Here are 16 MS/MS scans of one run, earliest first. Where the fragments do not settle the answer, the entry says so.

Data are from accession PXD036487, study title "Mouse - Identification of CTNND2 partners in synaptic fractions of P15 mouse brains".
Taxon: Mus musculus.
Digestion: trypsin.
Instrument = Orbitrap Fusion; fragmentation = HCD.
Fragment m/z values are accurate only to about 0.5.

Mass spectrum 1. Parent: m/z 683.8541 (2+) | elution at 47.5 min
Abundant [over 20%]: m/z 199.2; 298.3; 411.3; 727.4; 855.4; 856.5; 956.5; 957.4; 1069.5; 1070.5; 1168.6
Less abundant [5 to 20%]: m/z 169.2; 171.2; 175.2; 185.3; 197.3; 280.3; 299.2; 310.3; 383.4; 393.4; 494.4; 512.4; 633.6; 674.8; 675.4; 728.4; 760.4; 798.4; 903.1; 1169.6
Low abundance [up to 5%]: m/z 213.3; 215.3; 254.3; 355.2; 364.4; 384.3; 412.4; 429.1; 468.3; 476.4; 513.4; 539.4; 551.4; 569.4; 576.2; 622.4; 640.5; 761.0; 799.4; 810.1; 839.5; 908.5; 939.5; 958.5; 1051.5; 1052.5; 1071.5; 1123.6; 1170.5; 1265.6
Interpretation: GKEIVLSAGST[Phospho]PK (0.40); else GKEIVLS[Phospho]AGSTPK (0.30); else GKEIVLSAGS[Phospho]TPK (0.20)
Localization is not certain.
From protein: Cytoplasmic dynein 1 heavy chain 1 (Dync1h1, Q9JHU4)
Fragment annotation (best match): 169.2 (b2-NH3), 298.3 (b3-NH3), 411.3 (b4-NH3), 412.4 (b4-NH3 isotope), 512.4 (y4), 569.4 (y5), 622.4 (b6-H2O), 640.5 (b6), 674.8 (parent-H2O++), 727.4 (b7 or y7), 798.4 (b8), 799.4 (b8 isotope), 855.4 (b9), 856.5 (b9 isotope), 1123.6 (b11)

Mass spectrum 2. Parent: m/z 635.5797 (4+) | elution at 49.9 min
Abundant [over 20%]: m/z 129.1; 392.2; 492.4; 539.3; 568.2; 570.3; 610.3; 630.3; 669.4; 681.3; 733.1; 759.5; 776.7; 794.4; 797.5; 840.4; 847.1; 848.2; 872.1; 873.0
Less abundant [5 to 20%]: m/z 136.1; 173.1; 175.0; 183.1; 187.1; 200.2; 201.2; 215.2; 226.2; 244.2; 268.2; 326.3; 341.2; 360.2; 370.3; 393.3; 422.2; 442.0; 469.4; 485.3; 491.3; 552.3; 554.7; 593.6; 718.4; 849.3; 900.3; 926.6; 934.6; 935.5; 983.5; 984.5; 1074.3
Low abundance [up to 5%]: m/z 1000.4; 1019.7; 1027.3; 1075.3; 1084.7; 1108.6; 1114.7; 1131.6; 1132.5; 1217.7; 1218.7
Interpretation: KGAIVTVSSGSCCKPTPQLAAFSASK selected as M+1 (0.90)
Chemical formula: C109H184N30O35S2
Calculated monoisotopic mass: 2537.2982 Da
From protein: Inactive hydroxysteroid dehydrogenase-like protein 1 (Hsdl1, Q8BTX9)
Residues the ladder does not order: K1-I4, G10-S11, C12-K14, P15-T16, P17-Q18, S23-K26
Fragment annotation: 129.1 (y1-H2O or b3++), 341.2 (y7++), 370.3 (b4), 392.2 (y4), 393.3 (y4 isotope), 422.2 (b9++), 469.4 (b5), 539.3 (y5), 552.3 (b6-H2O), 570.3 (b6), 610.3 (y6), 669.4 (b7), 681.3 (y7), 776.7 (y15++), 794.4 (y8), 848.2 (y17++), 926.6 (y19-H2O++), 935.5 (y19++), 1000.4 (b21++), 1019.7 (y10), 1074.3 (b22++), 1217.7 (y12), 1218.7 (y12 isotope)

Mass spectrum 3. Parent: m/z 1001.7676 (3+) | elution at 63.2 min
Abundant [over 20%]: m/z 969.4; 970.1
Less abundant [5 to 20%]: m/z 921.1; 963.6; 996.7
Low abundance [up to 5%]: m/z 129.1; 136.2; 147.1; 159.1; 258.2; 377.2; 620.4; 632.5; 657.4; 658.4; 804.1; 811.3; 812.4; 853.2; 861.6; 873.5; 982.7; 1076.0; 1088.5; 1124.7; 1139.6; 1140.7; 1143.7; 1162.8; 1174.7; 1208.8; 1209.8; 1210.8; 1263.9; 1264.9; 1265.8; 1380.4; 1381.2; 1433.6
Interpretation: FRGSGDTSNFDDYEEEEIRVS[Phospho]ITEK (0.75)
Fragment annotation: 969.4 (parent-H3PO4+++), 1124.7 (b19++), 1208.8 (b21-H3PO4++)

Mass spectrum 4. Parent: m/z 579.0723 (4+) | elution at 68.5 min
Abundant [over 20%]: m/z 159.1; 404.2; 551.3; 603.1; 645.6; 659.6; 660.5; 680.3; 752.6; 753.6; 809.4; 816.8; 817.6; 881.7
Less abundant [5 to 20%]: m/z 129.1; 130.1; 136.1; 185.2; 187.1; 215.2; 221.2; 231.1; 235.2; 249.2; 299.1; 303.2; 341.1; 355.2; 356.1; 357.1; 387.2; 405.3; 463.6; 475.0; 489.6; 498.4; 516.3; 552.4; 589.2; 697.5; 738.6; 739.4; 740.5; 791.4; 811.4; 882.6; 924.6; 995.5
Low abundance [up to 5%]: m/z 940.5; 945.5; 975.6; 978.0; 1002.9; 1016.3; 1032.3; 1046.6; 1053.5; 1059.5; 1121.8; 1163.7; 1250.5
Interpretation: VRLAVGNGLRPAIWEEFTQR selected as M+1 (0.99)
Chemical formula: C104H166N32O28
Calculated monoisotopic mass: 2311.2549 Da
From protein: Long-chain fatty acid transport protein 1 (Slc27a1, Q60714)
Residues the ladder does not order: R2-L3, A4-G6, N7-G8, L9-A12, Q19-R20
Fragment annotation: 159.1 (immonium W), 185.2 (b3++), 299.1 (b6++), 303.2 (y2), 341.1 (a3 or y5++), 387.2 (y3-NH3), 404.2 (y3), 498.4 (y7++), 516.3 (y12+++), 551.3 (y4), 552.4 (y4 isotope), 603.1 (b12++), 659.6 (b13++), 680.3 (y5), 738.6 (y19+++), 752.6 (b14++), 791.4 (y6-H2O), 809.4 (y6), 816.8 (b15++), 881.7 (b16++), 995.5 (y7)

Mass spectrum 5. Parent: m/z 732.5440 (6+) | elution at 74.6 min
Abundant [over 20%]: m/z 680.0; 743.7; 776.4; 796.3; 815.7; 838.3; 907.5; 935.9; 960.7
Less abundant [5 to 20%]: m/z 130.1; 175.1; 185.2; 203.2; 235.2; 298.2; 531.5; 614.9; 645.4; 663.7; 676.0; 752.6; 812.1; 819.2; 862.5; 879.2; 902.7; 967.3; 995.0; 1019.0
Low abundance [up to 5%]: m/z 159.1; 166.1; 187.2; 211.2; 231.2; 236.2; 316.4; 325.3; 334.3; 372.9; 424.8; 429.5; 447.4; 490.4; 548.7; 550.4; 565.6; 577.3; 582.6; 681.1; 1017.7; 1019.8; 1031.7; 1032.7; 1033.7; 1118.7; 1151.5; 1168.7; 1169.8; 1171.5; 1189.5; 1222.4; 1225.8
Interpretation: TTIPHVLLTWRPAGMEEEVSDRHLDVDLDRQSLSSIDR selected as M+3 (0.90)
Chemical formula: C188H304N56O63S
Calculated monoisotopic mass: 4386.2026 Da
From protein: Brefeldin A-inhibited guanine nucleotide-exchange protein 2 (Arfgef2, A2A5R2)
Residues the ladder does not order: I3-H5, V6-M15, V19-D25, V26-D27, L28-D29, R30-L33, S34-D37
Fragment annotation: 159.1 (immonium W), 175.1 (y1), 185.2 (b2-H2O), 203.2 (b2), 298.2 (b3-H2O), 531.5 (y9++), 550.4 (b5), 577.3 (y5), 645.4 (y11++), 752.6 (y13++), 776.4 (y20+++), 819.2 (y21+++), 838.3 (b15++), 862.5 (y22+++), 902.7 (b16++), 967.3 (b17++), 1031.7 (b18++)

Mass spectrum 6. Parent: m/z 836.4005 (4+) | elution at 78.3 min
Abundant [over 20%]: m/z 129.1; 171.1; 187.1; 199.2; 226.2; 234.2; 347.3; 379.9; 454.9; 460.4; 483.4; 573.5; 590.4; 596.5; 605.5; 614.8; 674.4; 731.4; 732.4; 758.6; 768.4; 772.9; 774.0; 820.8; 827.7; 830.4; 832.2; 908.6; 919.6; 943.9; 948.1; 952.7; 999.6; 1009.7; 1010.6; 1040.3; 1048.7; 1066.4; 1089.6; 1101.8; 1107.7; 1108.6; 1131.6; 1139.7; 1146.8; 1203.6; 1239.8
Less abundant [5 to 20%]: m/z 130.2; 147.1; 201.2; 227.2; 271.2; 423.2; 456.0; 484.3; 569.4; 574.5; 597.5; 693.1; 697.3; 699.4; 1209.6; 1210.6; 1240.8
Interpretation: KESESCDCLQGFQLTHSLGGGTGSGMGTLLISK selected as M+1 (0.85)
Chemical formula: C139H229N39O50S3
Calculated monoisotopic mass: 3340.5738 Da
Residues the ladder does not order: K1-Q13, L14-H16, S17-G21, T22-S24
Fragment annotation: 129.1 (y1-H2O), 147.1 (y1), 234.2 (y2), 347.3 (y3), 460.4 (y4), 573.5 (y5), 674.4 (y6), 731.4 (y7), 768.4 (y17++), 827.7 (b25+++), 919.6 (y9), 943.9 (y20++), 1089.6 (b21++), 1146.8 (y12-H2O)

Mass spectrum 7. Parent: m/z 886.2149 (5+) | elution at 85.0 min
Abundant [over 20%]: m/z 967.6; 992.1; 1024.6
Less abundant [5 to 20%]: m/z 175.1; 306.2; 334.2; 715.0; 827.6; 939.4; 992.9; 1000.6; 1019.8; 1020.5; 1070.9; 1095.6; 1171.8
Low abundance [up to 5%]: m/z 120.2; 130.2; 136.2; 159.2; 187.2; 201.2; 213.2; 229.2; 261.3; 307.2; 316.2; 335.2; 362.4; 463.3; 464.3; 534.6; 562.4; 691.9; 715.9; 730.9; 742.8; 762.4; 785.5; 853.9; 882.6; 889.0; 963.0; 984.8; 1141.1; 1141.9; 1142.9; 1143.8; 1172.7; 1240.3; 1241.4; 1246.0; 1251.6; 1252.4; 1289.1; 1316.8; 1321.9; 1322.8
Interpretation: FWEVISDEHGIDPTGTYHGDSDLQLERINVYYNEATGGK selected as M+1 (0.35); else FWEVISDEHGIDPTGTYHGDSDLQLERINVYYN[Deamidated]EATGGK (0.15); else FWEVISDEHGIDPTGTYHGDSDLQLERIN[Deamidated]VYYNEATGGK (0.15); else FWEVISDEHGIDPTGTYHGDSDLQ[Deamidated]LERINVYYNEATGGK (0.15)
Fragment annotation (best match): 159.2 (immonium W), 187.2 (y2-NH3), 306.2 (a2), 316.2 (b2-H2O), 334.2 (b2), 463.3 (b3), 464.3 (b3 isotope), 882.6 (parent-H2O^5), 967.6 (y26+++), 984.8 (y17++), 1000.6 (y27+++), 1095.6 (y30+++), 1141.1 (y31+++), 1171.8 (y21++), 1240.3 (y22++)

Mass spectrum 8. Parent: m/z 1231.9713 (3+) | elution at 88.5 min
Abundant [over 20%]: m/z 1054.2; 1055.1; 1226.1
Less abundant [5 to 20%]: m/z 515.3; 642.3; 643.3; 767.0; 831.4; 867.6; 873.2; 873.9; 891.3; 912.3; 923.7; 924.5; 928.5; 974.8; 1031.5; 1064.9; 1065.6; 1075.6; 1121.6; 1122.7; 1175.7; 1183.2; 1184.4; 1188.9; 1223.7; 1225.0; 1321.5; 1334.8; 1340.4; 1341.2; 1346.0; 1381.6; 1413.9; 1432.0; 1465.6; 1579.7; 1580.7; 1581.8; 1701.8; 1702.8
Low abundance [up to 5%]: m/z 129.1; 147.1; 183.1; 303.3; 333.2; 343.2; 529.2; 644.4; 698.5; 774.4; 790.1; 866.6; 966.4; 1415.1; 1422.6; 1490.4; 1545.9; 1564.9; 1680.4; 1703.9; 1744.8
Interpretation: ERPISLGIFPLPAGDGLLTPDTQKGGETPGSEQWK selected as M+2 (0.90)
Chemical formula: C165H259N43O53
Calculated monoisotopic mass: 3690.8893 Da
From protein: C-Jun-amino-terminal kinase-interacting protein 4 (Spag9, Q58A65)
Residues the ladder does not order: E1-I8, P10-L11, P12-D15, G16-L17, P20-D21, T22-K24, G25-T28, P29-Q33
Fragment annotation: 129.1 (y1-H2O), 147.1 (y1), 333.2 (y2), 767.0 (y14++), 831.4 (y7), 866.6 (b8), 867.6 (b17++), 873.2 (y16++), 923.7 (y17++), 1064.9 (y20++), 1175.7 (y11), 1223.7 (b11), 1340.4 (y26++), 1545.9 (b15-H2O), 1680.4 (b33++), 1744.8 (y16)

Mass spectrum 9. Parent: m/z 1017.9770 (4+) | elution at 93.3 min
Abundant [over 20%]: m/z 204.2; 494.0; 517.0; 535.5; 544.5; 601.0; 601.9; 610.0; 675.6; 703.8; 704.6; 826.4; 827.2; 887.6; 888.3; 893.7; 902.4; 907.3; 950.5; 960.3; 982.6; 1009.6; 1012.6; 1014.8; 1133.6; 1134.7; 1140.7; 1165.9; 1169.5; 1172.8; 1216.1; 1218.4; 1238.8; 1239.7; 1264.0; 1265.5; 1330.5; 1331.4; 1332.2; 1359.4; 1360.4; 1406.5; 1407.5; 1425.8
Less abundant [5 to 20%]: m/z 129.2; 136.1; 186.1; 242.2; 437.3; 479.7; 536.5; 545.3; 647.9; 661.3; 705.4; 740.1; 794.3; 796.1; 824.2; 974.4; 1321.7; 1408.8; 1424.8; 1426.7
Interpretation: TRHLMSFLTMMGPSPDWNVGLSAEDLCTKECGWVQK selected as M+1 (0.40); else TRHLMSFLTMMGPSPDWN[Deamidated]VGLSAEDLCTKECGWVQK (0.05)
Fragment annotation (best match): 437.3 (b7++), 494.0 (b8++), 544.5 (b9++), 610.0 (b10++), 647.9 (y11++), 675.6 (b11++), 703.8 (b12++), 796.1 (b14++), 888.3 (y24+++), 907.3 (y25+++), 974.4 (y18-H2O++), 1133.6 (y20++), 1218.4 (b10), 1265.5 (b23++ or b34+++), 1330.5 (b24++), 1331.4 (y24++), 1406.5 (b12), 1407.5 (b12 isotope), 1425.8 (y26++)

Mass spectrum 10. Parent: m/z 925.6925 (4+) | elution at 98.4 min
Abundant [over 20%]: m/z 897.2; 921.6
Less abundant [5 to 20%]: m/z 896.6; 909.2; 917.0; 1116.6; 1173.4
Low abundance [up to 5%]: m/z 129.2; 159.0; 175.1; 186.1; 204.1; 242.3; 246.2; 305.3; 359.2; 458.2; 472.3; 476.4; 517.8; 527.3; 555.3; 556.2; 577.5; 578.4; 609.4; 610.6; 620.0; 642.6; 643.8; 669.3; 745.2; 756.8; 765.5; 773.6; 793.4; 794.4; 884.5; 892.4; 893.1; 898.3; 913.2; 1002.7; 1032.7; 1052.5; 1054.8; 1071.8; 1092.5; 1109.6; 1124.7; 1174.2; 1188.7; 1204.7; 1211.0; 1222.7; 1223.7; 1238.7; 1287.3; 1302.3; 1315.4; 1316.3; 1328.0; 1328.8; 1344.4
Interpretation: RTS[Phospho]MGGTQQQFVEGVRM[Oxidation]EEIVEGCTGALHILAR (0.35); else RT[Phospho]SMGGTQQQFVEGVRM[Oxidation]EEIVEGCTGALHILAR (0.25); else RTSMGGT[Phospho]QQQFVEGVRM[Oxidation]EEIVEGCTGALHILAR (0.20); else RTS[Phospho]M[Oxidation]GGTQQQFVEGVRMEEIVEGCTGALHILAR (0.10)
Localization is not certain.
From protein: Catenin beta-1 (Ctnnb1, Q02248)
Fragment annotation (best match): 472.3 (y4), 609.4 (y5), 884.5 (b24-H3PO4+++), 917.0 (b24+++), 1054.8 (y10), 1124.7 (b19++), 1204.7 (b11-H3PO4), 1222.7 (y12-H2O), 1223.7 (y12-H2O isotope)

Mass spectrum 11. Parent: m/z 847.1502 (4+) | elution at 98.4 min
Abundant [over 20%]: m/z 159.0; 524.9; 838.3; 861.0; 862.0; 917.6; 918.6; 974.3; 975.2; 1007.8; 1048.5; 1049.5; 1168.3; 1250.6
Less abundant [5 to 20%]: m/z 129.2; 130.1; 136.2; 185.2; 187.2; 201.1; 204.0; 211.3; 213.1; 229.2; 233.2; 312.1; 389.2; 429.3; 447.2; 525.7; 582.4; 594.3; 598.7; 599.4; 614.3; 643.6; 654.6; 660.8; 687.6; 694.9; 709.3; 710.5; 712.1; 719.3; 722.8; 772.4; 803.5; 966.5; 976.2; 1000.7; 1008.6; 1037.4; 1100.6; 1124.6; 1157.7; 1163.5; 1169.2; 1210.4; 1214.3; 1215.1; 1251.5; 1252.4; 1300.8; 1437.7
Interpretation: LDRFKEPPAYGPMCDILWSDPLEDFGNEK selected as M+3 (0.90)
Chemical formula: C153H224N36O47S2
Calculated monoisotopic mass: 3381.5686 Da
From protein: Protein phosphatase 3 catalytic subunit alpha (Ppp3ca, P63328)
Residues the ladder does not order: L1-D2, R3-C14, P21-L22, G26-K29
Fragment annotation: 129.2 (y1-H2O), 130.1 (y1-NH3), 136.2 (immonium Y), 159.0 (immonium W), 201.1 (a2), 211.3 (b2-H2O), 229.2 (b2), 429.3 (y4-H2O), 447.2 (y4), 524.9 (y9++), 582.4 (y10++), 594.3 (y5), 709.3 (y6), 772.4 (b6-NH3), 803.5 (b14++), 838.3 (y7), 861.0 (b15++), 917.6 (b16++), 966.5 (b8-NH3), 974.3 (b17++), 1048.5 (y9), 1049.5 (y9 isotope), 1163.5 (y10), 1168.3 (b20++), 1250.6 (y11), 1251.5 (y11 isotope)

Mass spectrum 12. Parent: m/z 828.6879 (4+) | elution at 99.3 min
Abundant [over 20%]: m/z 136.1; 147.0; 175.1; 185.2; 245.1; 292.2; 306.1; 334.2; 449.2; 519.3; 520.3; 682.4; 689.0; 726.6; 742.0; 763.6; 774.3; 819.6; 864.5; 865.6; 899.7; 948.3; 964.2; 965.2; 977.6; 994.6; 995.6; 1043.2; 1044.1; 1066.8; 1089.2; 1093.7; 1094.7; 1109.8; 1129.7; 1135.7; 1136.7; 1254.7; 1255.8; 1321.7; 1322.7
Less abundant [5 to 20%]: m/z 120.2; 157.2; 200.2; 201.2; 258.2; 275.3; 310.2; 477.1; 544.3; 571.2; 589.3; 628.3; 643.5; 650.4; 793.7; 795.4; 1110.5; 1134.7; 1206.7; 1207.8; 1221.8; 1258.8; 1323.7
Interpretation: MLIKEYHILLPMSLDEYQVAQLYMIQK selected as M+1 (0.99)
Chemical formula: C153H244N34O41S3
Calculated monoisotopic mass: 3309.7215 Da
From protein: Membrane-associated phosphatidylinositol transfer protein 1 (Pitpnm1, O35954)
Residues the ladder does not order: M1-L2, I3-L9, P11-M12, S13-E16, A20-Q21, M24-I25
Fragment annotation: 136.1 (immonium Y), 147.0 (y1), 245.1 (b2), 258.2 (y2-NH3), 275.3 (y2), 519.3 (y4), 571.2 (b9++), 628.3 (b10++), 682.4 (y5), 742.0 (b12++), 795.4 (y6), 899.7 (b15++ or y22+++), 964.2 (b16++), 994.6 (y8), 995.6 (y8 isotope), 1093.7 (y9), 1109.8 (b18++), 1221.8 (y10), 1254.7 (b10), 1255.8 (b10 isotope), 1258.8 (b21++)

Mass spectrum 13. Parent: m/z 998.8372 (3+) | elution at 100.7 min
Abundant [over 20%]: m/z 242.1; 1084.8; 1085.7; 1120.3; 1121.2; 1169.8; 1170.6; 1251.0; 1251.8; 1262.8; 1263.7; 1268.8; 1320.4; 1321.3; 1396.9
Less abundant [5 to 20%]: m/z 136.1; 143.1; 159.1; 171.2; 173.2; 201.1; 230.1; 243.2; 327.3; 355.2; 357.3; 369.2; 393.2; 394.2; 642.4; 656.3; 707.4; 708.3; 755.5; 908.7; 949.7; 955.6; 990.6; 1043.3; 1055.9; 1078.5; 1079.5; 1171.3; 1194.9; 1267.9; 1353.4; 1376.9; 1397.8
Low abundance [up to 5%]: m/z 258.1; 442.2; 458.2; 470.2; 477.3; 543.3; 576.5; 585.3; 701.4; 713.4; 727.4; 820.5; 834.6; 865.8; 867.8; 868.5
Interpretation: GIAIDWVAGNVYWTDSGRDVIEVAQMK selected as M+1 (0.90)
Chemical formula: C134H205N35O41S
Calculated monoisotopic mass: 2992.4753 Da
From protein: Prolow-density lipoprotein receptor-related protein 1 (Lrp1, Q91ZX7)
Residues the ladder does not order: G1-I2, N10-V11, W13-E22, A24-K27
Fragment annotation: 136.1 (immonium Y), 143.1 (a2), 159.1 (immonium W), 171.2 (b2), 242.1 (b3), 327.3 (a4), 355.2 (b4), 470.2 (b5), 477.3 (y4), 576.5 (y5), 656.3 (b6), 727.4 (a7), 755.5 (b7), 867.8 (y15++), 949.7 (y16++), 1055.9 (y18++), 1078.5 (b11-H2O), 1084.8 (y19++), 1120.3 (y20++), 1169.8 (y21++), 1262.8 (y22++), 1320.4 (y23++), 1376.9 (y24++)

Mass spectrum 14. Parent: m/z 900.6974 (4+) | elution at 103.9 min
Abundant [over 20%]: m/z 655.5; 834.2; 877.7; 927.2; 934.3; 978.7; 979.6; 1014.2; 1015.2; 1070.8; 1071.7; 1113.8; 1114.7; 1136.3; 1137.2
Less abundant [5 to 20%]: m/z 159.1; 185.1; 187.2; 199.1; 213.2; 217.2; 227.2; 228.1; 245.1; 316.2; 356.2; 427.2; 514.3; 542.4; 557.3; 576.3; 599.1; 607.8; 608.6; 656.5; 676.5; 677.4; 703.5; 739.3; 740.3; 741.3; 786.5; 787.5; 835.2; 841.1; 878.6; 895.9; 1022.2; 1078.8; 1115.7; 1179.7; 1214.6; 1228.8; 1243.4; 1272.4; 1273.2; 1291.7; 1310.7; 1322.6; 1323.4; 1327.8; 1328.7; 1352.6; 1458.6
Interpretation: LLQDSLGGNSQTIMIACVSPSDRDFMETLNTLK selected as M+2 (0.90)
Chemical formula: C152H253N41O53S3
Calculated monoisotopic mass: 3596.7525 Da
Residues the ladder does not order: Q3-S5, L6-Q11, P20-K33
Fragment annotation: 199.1 (a2), 227.2 (b2), 557.3 (b5), 676.5 (y18+++), 834.2 (y14++), 877.7 (y15++), 895.9 (parent-H2O++++), 927.2 (y16++), 978.7 (y17++), 1014.2 (y18++), 1070.8 (y19++), 1078.8 (y9-H2O), 1113.8 (b11), 1136.3 (y20++), 1214.6 (b12), 1310.7 (b13-NH3), 1327.8 (b13), 1328.7 (b13 isotope)

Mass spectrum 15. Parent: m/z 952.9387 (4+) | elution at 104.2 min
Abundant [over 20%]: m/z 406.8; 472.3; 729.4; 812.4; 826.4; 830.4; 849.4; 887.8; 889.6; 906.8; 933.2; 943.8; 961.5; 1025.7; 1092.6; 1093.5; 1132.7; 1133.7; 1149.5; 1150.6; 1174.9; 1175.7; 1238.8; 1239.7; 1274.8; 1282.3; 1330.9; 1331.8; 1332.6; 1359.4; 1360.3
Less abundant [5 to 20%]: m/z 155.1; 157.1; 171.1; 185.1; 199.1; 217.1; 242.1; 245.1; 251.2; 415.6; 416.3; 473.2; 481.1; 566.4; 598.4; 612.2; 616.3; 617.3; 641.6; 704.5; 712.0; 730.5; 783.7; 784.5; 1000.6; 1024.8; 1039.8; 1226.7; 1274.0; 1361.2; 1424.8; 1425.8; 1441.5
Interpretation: unidentified

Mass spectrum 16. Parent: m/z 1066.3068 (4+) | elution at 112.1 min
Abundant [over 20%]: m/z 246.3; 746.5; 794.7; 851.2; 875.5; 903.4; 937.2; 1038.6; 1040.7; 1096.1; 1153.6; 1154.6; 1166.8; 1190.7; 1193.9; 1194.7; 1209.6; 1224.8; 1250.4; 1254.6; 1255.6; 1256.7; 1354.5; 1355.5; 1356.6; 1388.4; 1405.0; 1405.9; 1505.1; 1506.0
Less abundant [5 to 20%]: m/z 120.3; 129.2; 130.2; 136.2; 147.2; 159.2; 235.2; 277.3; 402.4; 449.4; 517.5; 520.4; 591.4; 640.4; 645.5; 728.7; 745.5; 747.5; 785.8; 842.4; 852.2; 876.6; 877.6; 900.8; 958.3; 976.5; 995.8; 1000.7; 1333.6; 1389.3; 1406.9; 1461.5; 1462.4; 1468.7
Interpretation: YVWAATAGGVFQSITPVEIDMIVGKDREGFFTN[Deamidated]GLTLGAK selected as M+2 (0.85)
Chemical formula: C195H299N47O58S
Calculated monoisotopic mass: 4259.1613 Da
From protein: Profilin-2 (Pfn2, Q9JJV2)
Residues the ladder does not order: Y1-V2, A7-V10, F11-I14, P16-R27, E28-F31, T32-A39
Fragment annotation: 120.3 (immonium F), 136.2 (immonium Y), 147.2 (y1), 159.2 (immonium W), 235.2 (a2), 449.4 (b3), 520.4 (b4), 591.4 (b5), 745.5 (b7-H2O), 875.5 (y9), 876.6 (y9 isotope), 937.2 (y26+++), 958.3 (b10-H2O), 976.5 (b10), 1166.8 (y33+++ or b22-H2O++), 1190.7 (y34+++), 1209.6 (y12-NH3), 1333.6 (y38+++), 1354.5 (y25++), 1355.5 (y13), 1356.6 (y13 isotope), 1405.0 (y26++)